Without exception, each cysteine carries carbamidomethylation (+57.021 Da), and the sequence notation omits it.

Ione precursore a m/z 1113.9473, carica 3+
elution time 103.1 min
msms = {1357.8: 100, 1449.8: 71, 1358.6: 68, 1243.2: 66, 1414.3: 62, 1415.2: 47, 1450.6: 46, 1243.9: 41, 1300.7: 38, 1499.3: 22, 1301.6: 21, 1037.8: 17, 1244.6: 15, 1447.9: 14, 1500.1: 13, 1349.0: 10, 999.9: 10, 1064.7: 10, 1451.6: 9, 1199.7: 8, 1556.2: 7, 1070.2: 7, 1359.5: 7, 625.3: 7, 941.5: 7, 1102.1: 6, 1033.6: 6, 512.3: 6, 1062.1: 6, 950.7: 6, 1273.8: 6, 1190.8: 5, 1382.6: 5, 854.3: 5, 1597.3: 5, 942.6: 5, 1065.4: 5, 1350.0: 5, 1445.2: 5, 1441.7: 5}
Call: unknown
Neutral mass: 3338.820 Da

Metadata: Enzyme used for proteolysis: trypsin. Spectra were acquired by CID fragmentation. Fragments were measured at unit resolution, so match them within 0.5 m/z.